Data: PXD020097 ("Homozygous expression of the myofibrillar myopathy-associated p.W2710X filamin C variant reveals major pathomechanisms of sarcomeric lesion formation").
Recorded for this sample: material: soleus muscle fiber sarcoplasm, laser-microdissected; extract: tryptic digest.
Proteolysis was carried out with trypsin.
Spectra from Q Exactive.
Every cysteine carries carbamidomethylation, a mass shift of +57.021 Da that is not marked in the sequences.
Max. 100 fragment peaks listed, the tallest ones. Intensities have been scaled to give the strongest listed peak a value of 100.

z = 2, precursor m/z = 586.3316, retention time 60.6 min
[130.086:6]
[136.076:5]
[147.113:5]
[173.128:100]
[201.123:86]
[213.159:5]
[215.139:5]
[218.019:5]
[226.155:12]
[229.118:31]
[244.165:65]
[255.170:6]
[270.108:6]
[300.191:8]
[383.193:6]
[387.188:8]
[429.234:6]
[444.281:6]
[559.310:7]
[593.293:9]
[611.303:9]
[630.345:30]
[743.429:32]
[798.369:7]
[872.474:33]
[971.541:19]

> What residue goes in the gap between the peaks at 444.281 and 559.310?
For a gap of 115.029, the match is aspartate (D), with residue mass 115.027.

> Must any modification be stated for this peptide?
Negative.

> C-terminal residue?
Lysine (K).

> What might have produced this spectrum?
1. SLVEIADTVPK - 0.99

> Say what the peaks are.
147.113 -> y1 | 244.165 -> y2 | 444.281 -> y4 | 559.310 -> y5 | 630.345 -> y6 | 743.429 -> y7 | 872.474 -> y8 | 971.541 -> y9 | 201.123 -> b2 | 300.191 -> b3 | 429.234 -> b4 | 130.086 -> y1-NH3 | 226.155 -> y2-H2O | 173.128 -> a2 | 213.159 -> LV internal | 229.118 -> VE internal | 387.188 -> ADTV internal

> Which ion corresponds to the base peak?
The ion a2 accounts for m/z 173.128: the first 2 residues (SL), charge 1+, minus CO.

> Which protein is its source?
Importin-5 (Ipo5, Q8BKC5), residues 239 to 249 (shared; other genes: 1).

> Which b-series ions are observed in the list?
b2, b3 and b4.

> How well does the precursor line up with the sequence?
With a calculated m/z of 586.3321, the error comes to -0.8 ppm.